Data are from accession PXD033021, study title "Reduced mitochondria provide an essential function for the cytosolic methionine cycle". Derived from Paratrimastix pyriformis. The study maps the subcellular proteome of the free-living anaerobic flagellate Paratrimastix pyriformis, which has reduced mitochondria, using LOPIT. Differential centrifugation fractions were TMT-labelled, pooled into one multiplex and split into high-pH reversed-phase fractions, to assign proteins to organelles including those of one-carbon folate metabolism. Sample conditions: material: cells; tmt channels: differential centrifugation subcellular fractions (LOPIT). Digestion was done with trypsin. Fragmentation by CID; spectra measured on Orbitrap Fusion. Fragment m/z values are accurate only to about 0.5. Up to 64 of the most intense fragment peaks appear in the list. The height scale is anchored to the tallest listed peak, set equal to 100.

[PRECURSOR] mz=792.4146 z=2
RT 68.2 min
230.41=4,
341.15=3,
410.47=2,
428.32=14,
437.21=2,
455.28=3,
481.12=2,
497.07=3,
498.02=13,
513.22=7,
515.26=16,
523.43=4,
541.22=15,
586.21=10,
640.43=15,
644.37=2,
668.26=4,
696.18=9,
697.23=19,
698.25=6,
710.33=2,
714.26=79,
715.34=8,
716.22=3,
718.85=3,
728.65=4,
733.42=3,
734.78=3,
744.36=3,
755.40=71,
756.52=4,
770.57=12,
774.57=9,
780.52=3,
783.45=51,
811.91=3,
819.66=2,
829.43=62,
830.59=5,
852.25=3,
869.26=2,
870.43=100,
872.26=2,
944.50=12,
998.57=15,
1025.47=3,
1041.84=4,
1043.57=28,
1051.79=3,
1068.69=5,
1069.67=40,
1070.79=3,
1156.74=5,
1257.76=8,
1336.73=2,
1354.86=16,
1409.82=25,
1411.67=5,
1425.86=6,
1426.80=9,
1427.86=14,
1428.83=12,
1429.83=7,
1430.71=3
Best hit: (tmt)-PTIVDDQAPQDR (secure)
Modified residues: a TMT 6/10/11-plex tag on the N-terminus
Calculated mass: 1582.8154 Da
Mass error: -0.5 ppm
Share of listed intensity explained: 76%
Bond coverage: 9 of 11
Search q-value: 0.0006
Protein: Serine/threonine-protein phosphatase (PAPYR_7373, A0ABQ8UFR1)
Protein's organism: Paratrimastix pyriformis
Residues the ladder does not order: P9-D11
Peak identities: 515.26 is y4 | 586.21 is y5 | 714.26 is y6 | 829.43 is y7 | 944.50 is y8 | 1043.57 is y9 | 1156.74 is y10 | 1257.76 is y11 | 428.32 is b2 | 541.22 is b3 | 640.43 is b4 | 755.40 is b5 | 870.43 is b6 | 998.57 is b7 | 1069.67 is b8 | 1409.82 is b11 | 697.23 is y6-NH3 | 1025.47 is y9-H2O | 410.47 is b2-H2O | 523.43 is b3-H2O | 783.45 is precursor-H2O^2 | 698.25 is y6-NH3 iso1 | 715.34 is y6 iso1 | 756.52 is b5 iso1 | 830.59 is y7 iso1 | 1070.79 is b8 iso1